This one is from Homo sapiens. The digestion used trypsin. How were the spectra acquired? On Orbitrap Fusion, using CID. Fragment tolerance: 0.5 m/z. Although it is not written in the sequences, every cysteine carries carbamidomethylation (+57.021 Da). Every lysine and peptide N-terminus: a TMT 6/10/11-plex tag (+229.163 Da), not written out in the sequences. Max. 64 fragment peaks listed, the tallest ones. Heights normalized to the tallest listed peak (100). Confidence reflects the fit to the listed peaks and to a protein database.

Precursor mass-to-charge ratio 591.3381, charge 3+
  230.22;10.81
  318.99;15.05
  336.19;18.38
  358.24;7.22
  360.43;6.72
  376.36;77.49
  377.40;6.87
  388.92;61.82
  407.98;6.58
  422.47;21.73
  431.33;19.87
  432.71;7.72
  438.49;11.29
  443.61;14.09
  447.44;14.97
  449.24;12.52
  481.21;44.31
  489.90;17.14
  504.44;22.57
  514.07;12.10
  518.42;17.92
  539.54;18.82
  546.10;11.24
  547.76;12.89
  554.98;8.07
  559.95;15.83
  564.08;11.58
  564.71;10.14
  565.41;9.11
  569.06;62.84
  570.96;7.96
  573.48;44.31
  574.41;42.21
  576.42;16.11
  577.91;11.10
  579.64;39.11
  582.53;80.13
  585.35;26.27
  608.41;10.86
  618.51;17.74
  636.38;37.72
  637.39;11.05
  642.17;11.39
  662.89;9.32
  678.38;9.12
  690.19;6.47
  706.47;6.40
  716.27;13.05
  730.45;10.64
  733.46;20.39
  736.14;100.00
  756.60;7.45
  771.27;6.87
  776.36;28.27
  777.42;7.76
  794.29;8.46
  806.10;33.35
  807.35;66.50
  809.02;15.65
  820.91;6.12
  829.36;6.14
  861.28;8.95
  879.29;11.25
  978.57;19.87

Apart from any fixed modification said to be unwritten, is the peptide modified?
No modifications to list.

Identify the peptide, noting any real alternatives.
NVYATTVGTPYK - 0.99

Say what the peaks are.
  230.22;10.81 [unassigned]
  318.99;15.05 [y3(2+)]
  336.19;18.38 [unassigned]
  358.24;7.22 [y1-H2O]
  360.43;6.72 [unassigned]
  376.36;77.49 [y1]
  377.40;6.87 [y1+i]
  388.92;61.82 [unassigned]
  407.98;6.58 [unassigned]
  422.47;21.73 [unassigned]
  431.33;19.87 [b6-H2O(2+)]
  432.71;7.72 [unassigned]
  438.49;11.29 [unassigned]
  443.61;14.09 [unassigned]
  447.44;14.97 [y6(2+)]
  449.24;12.52 [unassigned]
  481.21;44.31 [unassigned]
  489.90;17.14 [b7(2+)]
  504.44;22.57 [unassigned]
  514.07;12.10 [unassigned]
  518.42;17.92 [b8(2+)]
  539.54;18.82 [y2 or y8-H2O(2+)]
  546.10;11.24 [unassigned]
  547.76;12.89 [unassigned]
  554.98;8.07 [unassigned]
  559.95;15.83 [b9-H2O(2+)]
  564.08;11.58 [unassigned]
  564.71;10.14 [unassigned]
  565.41;9.11 [unassigned]
  569.06;62.84 [b9(2+)]
  570.96;7.96 [unassigned]
  573.48;44.31 [unassigned]
  574.41;42.21 [unassigned]
  576.42;16.11 [unassigned]
  577.91;11.10 [unassigned]
  579.64;39.11 [unassigned]
  582.53;80.13 [unassigned]
  585.35;26.27 [unassigned]
  608.41;10.86 [b10-H2O(2+)]
  618.51;17.74 [y3-H2O]
  636.38;37.72 [y3]
  637.39;11.05 [y3+i]
  642.17;11.39 [unassigned]
  662.89;9.32 [unassigned]
  678.38;9.12 [unassigned]
  690.19;6.47 [b11-H2O(2+)]
  706.47;6.40 [unassigned]
  716.27;13.05 [unassigned]
  730.45;10.64 [unassigned]
  733.46;20.39 [unassigned]
  736.14;100.00 [unassigned]
  756.60;7.45 [unassigned]
  771.27;6.87 [unassigned]
  776.36;28.27 [unassigned]
  777.42;7.76 [unassigned]
  794.29;8.46 [unassigned]
  806.10;33.35 [unassigned]
  807.35;66.50 [unassigned]
  809.02;15.65 [unassigned]
  820.91;6.12 [unassigned]
  829.36;6.14 [unassigned]
  861.28;8.95 [unassigned]
  879.29;11.25 [unassigned]
  978.57;19.87 [b7]

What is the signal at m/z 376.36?
m/z 376.36 is due to y1, that is, the last residue (K), charge 1+.

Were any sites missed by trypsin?
Zero missed sites.

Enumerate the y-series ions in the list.
y1, y3 and y6.

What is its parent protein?
Golgin subfamily A member 4 (GOLGA4, Q13439), residues 2146 to 2157.